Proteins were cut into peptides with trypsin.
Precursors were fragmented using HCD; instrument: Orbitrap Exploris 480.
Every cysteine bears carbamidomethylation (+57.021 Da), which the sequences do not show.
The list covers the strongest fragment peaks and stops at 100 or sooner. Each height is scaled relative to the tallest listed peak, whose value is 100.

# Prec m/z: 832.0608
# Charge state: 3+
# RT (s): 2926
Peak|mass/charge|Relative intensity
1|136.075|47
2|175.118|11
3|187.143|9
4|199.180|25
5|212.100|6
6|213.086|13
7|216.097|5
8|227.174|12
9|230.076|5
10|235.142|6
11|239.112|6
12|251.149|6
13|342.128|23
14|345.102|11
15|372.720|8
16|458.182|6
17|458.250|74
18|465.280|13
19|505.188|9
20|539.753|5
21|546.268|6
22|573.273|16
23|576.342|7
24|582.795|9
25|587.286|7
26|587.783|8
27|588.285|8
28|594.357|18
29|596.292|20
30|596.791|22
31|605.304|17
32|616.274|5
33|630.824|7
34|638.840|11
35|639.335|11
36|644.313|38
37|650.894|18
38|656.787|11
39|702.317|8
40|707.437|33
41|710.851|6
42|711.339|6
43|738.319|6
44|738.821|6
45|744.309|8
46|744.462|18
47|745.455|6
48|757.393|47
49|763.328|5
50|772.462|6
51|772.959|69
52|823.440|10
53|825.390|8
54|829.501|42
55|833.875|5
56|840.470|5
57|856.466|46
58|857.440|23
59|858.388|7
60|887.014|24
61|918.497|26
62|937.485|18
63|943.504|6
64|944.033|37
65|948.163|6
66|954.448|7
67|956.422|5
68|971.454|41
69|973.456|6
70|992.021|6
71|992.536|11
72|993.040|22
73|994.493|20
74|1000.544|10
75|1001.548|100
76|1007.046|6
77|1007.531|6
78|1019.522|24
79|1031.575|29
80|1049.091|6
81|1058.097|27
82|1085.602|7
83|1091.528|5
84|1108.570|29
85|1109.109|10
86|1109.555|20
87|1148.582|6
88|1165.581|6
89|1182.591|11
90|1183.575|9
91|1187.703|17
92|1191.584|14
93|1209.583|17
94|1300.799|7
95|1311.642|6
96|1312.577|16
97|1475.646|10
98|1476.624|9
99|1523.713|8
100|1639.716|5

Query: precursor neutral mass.
2493.161 Da [(m/z − 1.00728) × 3].

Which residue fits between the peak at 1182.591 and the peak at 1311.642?
Observed difference: 129.051. Matching residue: glutamate (E). Residue mass: 129.043.

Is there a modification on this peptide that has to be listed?
The answer is no.

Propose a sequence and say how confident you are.
- LHDSYQLNPDEYYVLADPWR	0.99

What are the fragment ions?
136.075 immonium Y, 175.118 y1, 251.149 b2, 342.128 internal-PDE, 458.250 y3, 505.188 internal-PDEY, 573.273 y4, 582.795 y9-18^2, 616.274 b5, 644.313 y5, 656.787 b11^2, 738.319 b12^2, 738.821 b12^2 13C, 757.393 y6, 856.466 y7, 971.454 b8, 1019.522 y8, 1165.581 y9-17, 1182.591 y9, 1311.642 y10, 1312.577 b11, 1475.646 b12, 1523.713 y12

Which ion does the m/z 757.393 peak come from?
Ion: y6. m/z: 757.393. Corresponds to the last 6 residues (LADPWR), charge 1+.

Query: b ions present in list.
b2, b5, b8, b11 and b12.

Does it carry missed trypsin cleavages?
None were missed.